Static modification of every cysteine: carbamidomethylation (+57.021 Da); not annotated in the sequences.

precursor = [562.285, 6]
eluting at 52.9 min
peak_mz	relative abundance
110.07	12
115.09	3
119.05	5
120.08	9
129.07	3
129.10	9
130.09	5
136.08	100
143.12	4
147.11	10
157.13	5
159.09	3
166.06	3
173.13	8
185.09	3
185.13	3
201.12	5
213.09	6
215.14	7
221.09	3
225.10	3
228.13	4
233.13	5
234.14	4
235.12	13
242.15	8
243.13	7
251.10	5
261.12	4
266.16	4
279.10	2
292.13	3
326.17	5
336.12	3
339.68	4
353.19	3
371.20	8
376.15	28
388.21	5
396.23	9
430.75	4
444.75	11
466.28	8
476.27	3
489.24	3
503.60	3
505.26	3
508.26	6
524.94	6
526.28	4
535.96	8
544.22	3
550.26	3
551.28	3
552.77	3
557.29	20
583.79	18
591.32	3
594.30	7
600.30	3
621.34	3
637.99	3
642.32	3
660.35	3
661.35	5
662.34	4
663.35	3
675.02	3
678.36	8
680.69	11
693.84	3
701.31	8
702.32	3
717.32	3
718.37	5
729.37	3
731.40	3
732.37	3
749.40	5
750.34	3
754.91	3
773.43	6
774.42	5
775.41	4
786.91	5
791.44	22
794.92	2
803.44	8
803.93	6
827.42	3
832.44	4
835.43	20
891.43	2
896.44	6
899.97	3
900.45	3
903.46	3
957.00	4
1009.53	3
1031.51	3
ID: KHSLPDLPYDYGALEPHINAQIM[Oxidation]QLHHSK
Match probability: 0.99
Alternative assignments: none
Modifications: oxidation on M23
Monoisotopic mass: 3367.6772 Da
Intensity explained: 79%
Bonds covered: 23 of 28
Observed mass: 3367.666 Da
Peptide ends: one end was not made by the enzyme
Order not shown by the fragments: K1-H2, P5-D6, I18-Q21
Peak labels: 147.11 (y1); 234.14 (y2); 371.20 (y3); 508.26 (y4); 621.34 (y5); 749.40 (y6); 896.44 (y7); 1009.53 (y8); 505.26 (y8++); 718.37 (y12++); 786.91 (y13++); 524.94 (y13+++); 835.43 (y14++); 557.29 (y14+++); 899.97 (y15++); 600.30 (y15+++); 637.99 (y16+++); 680.69 (y18+++); 266.16 (b2); 353.19 (b3); 466.28 (b4); 678.36 (b6); 339.68 (b6++); 791.44 (b7); 396.23 (b7++); 444.75 (b8++); 526.28 (b9++); 583.79 (b10++); 693.84 (b12++); 729.37 (b13++); 129.10 (y1-H2O); 130.09 (y1-NH3); 731.40 (y6-H2O); 732.37 (y6-NH3); 832.44 (y7-CH4SO); 754.91 (y13-CH4SO++); 891.43 (y15-NH3++); 660.35 (b6-H2O); 773.43 (b7-H2O); 774.42 (b7-NH3); 129.07 (int. GA); 157.13 (int. AL-CO); 173.13 (int. SL-CO); 185.09 (int. PD-CO); 185.13 (int. AL); 201.12 (int. SL); 213.09 (int. PD); 215.14 (int. LE-CO); 221.09 (int. YG); 225.10 (int. HS); 228.13 (int. IN); 233.13 (int. PY-CO); 235.12 (int. PH); 242.15 (int. QI); 243.13 (int. LE); 251.10 (int. YD-CO); 261.12 (int. PY); 279.10 (int. YD); 292.13 (int. YGA); 326.17 (int. LPD); 336.12 (int. DYG); 376.15 (int. PYD); 388.21 (int. LHH); 110.07 (immonium H); 136.08 (immonium Y)

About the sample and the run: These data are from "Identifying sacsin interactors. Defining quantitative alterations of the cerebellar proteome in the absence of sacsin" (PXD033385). Species listed for the study: Homo sapiens and Mus musculus. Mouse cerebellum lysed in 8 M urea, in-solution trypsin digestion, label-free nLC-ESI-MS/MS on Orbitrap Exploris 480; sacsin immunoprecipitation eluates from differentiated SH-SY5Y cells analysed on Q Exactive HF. Sample details: strain: C57BL/6; material: cerebellum; genotype: Sacs knockout; extract: whole tissue lysate (8 M urea); method: Orbitrap Exploris 480. Proteolysis: trypsin. Tandem mass spectra were obtained by HCD.